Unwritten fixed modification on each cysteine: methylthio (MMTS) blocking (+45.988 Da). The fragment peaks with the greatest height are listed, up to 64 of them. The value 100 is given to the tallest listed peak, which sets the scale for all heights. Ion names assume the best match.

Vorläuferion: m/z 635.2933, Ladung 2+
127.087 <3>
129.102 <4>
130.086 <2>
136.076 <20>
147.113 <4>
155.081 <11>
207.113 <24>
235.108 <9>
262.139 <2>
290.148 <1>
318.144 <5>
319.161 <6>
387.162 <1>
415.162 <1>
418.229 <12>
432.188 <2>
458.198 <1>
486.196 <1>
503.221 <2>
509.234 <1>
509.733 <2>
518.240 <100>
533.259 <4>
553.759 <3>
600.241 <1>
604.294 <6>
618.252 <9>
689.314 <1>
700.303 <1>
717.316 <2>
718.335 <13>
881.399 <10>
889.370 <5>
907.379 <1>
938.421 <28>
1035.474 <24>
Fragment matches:
y1 +K	147.113
y2 +D	262.139
y3 +G	319.161
y4 +V	418.229
y5 +D	533.259
y6 +A	604.294
y7 +N	718.335
y8 +Y	881.399
y9 +G	938.421
y10 +P	1035.474
y10++	518.240
y11++ +A	553.759
b2 +YA	235.108
y1-H2O	129.102
y1-NH3	130.086
y10-H2O++	509.234
y10-NH3++	509.733
a2	207.113
PG-CO internal	127.087
PG internal	155.081
PGY internal	318.144
PGYN internal	432.188
PGYNA internal	503.221
PGYNAD internal	618.252
Imm-Y	136.076
Peptide candidates:
#1 YAPGYNADVGDK (prob. 99%)
PTMs: none; Theoretical neutral mass: 1268.5673 Da; Precursor mass error: +3.7 ppm; Cleavages seen: 11 of 11; Order not fixed by the main ion series: none

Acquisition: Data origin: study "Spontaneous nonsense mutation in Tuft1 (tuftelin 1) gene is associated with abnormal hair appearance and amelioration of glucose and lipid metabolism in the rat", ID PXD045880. Species: Rattus norvegicus. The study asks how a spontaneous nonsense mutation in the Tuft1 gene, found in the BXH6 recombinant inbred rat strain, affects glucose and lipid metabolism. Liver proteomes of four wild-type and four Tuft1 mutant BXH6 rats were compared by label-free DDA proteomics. Recorded for this sample: strain: BXH6 recombinant inbred; material: liver; genotype: Tuft1 nonsense mutant. The proteins were cleaved with trypsin. Instrument: Orbitrap Exploris 480; fragmentation: HCD.